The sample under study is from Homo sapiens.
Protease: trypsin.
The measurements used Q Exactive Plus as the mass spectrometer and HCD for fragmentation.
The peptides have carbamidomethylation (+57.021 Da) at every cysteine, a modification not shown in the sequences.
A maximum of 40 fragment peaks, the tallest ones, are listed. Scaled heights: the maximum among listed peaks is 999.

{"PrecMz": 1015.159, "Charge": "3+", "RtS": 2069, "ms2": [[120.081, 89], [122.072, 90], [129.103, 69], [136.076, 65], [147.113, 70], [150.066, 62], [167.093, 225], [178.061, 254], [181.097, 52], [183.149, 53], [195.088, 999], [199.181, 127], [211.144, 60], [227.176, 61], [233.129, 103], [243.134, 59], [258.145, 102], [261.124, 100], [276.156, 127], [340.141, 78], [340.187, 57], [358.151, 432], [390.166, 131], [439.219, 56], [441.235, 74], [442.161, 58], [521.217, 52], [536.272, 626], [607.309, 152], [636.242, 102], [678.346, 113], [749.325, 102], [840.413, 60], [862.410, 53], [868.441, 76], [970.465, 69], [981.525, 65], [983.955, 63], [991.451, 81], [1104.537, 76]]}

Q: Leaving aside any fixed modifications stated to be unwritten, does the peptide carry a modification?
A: No, none.

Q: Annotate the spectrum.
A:
m/z 147.113: y1+
m/z 276.156: y2+
m/z 439.219: y3+
m/z 536.272: y4+
m/z 607.309: y5+
m/z 678.346: y6+
m/z 840.413: y15++
m/z 970.465: y17++
m/z 195.088: b2+
m/z 358.151: b3+
m/z 521.217: b4+
m/z 636.242: b5+
m/z 749.325: b6+
m/z 862.410: b7+
m/z 991.451: b8+
m/z 1104.537: b9+
m/z 129.103: y1-H2O+
m/z 258.145: y2-H2O+
m/z 340.141: b3-H2O+
m/z 167.093: a2+
m/z 183.149: LP-CO internal
m/z 199.181: IL-CO internal
m/z 211.144: LP internal
m/z 227.176: IL internal
m/z 233.129: PY-CO internal
m/z 243.134: LE internal
m/z 261.124: PY internal
m/z 340.187: ELP internal
m/z 390.166: PYE internal
m/z 442.161: YYD internal
m/z 120.081: Imm-F
m/z 136.076: Imm-Y

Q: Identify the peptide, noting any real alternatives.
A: {"GHYYDILELPYHGDTLSMFIAAPYEK": "99%"}

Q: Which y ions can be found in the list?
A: y1, y2, y3, y4, y5, y6, y15 and y17.